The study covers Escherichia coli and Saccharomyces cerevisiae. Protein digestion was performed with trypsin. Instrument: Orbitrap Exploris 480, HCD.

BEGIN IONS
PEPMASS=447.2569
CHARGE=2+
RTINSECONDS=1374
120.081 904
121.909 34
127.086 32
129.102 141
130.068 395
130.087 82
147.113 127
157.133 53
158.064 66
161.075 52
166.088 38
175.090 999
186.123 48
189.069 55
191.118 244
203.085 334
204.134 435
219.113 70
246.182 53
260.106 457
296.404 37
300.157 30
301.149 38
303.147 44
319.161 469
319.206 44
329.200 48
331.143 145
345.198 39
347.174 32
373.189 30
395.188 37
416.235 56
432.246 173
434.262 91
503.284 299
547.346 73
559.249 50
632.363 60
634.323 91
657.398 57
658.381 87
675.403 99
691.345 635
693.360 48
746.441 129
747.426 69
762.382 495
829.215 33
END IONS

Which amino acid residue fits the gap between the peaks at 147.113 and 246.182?
The step is 99.069; valine (V) has residue mass 99.068 and matches it.

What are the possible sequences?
{"FAQLSTVK": 0.99}

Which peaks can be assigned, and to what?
{"147.11": "y1", "246.18": "y2", "434.26": "y4", "547.35": "y5", "675.40": "y6", "746.44": "y7", "219.11": "b2", "347.17": "b3", "129.10": "y1-H2O", "130.09": "y1-NH3", "657.40": "y6-H2O", "658.38": "y6-NH3", "329.20": "y6-H2O^2", "191.12": "a2", "120.08": "immonium F"}

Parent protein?
Uncharacterized protein YieE (yieE, P0ADM8, Escherichia coli), residues 237 to 244.

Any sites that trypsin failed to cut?
None present.

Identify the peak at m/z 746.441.
At m/z 746.441 the ion is y7, which denotes the last 7 residues (AQLSTVK), charge 1+.

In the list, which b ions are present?
b2 and b3.